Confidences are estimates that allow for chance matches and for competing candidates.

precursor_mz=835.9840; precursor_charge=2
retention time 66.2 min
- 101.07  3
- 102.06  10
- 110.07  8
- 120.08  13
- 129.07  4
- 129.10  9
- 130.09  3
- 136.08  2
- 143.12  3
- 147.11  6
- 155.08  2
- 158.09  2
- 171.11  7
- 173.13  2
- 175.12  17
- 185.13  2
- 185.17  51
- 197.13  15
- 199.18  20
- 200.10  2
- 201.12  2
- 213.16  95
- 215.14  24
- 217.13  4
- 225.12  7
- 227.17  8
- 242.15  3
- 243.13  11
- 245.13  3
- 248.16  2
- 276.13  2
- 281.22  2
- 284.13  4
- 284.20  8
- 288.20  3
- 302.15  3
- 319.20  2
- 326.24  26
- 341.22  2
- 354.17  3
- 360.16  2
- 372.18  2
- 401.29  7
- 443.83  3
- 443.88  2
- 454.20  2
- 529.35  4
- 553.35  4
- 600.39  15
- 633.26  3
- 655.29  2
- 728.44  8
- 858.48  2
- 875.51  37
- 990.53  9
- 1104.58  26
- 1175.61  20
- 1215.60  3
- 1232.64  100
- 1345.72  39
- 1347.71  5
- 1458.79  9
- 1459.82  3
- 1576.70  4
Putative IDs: {"LVIIGANDFQAQLIR": "99%"}
PTMs: none
Molecular formula: C76H127N21O21
Calculated mass: 1669.9515 Da
Cleavages seen: 13 of 14
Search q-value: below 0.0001
From protein: ATP-grasp domain-containing protein (TPHV1_10085, A0A0B7GSD6)
Position in protein: 5-19
Observed mass: 1669.953 Da
Order not shown by the fragments: L1-V2
Fragment matches:
101.07 imm Q
120.08 imm F
129.07 int. GA
143.12 int. IG-CO
158.09 y1-NH3
171.11 int. IG
175.12 y1
185.17 a2
199.18 int. II-CO
200.10 int. QA
213.16 b2
227.17 int. II
242.15 int. QL
276.13 int. FQ
284.20 int. IIG
288.20 y2
326.24 b3
401.29 y3
529.35 y4
600.39 y5
728.44 y6
858.48 y7-NH3
875.51 y7
990.53 y8
1104.58 y9
1175.61 y10
1215.60 y11-NH3
1232.64 y11
1345.72 y12
1458.79 y13

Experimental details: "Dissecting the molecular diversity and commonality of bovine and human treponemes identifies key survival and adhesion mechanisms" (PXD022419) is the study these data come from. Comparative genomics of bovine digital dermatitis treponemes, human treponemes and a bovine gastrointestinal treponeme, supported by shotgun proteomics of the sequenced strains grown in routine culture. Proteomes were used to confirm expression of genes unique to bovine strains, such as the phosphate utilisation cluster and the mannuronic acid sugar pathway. The proteins were cleaved with trypsin. Tandem mass spectra were obtained on Q Exactive.